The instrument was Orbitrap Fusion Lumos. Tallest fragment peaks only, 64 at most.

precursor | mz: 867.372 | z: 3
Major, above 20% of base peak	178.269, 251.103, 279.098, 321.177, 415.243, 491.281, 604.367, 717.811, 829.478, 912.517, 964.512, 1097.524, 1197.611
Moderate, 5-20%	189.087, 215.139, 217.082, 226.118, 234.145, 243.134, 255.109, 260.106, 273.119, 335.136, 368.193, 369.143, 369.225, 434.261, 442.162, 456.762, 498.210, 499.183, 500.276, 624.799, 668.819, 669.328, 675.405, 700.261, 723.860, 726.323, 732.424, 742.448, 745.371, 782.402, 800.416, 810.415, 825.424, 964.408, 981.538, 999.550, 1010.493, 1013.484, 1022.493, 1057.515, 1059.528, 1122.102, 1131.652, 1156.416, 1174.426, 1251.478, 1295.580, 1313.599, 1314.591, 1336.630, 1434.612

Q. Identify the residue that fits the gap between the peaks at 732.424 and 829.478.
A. The gap equals 97.054 and corresponds to proline (P), which has a residue mass of 97.053.

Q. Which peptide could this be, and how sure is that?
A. DYYGNSGSNDTLSEST[Phospho]PGALGLSSK
Estimated confidence: firm, 98%

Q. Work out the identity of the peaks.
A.
ion	m/z
y2	234.145
y3	321.177
y4	434.261
y5	491.281
y6	604.367
y7	675.405
y8	732.424
y9	829.478
y9²⁺	415.243
y10	1010.493
y11	1097.524
y13	1313.599
b2	279.098
b3	442.162
b4	499.183
b6	700.261
b11	1174.426
y10-H3PO4	912.517
y10-H3PO4²⁺	456.762
y11-H3PO4	999.550
y11-H3PO4²⁺	500.276
y13-H2O	1295.580
b11-H2O	1156.416
a2	251.103
int. DT-CO	189.087
int. TL	215.139
int. DT	217.082
int. PGA	226.118
int. YGN	335.136
y13+i	1314.591

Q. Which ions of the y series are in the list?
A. y2, y3, y4, y5, y6, y7, y8, y9, y10, y11 and y13.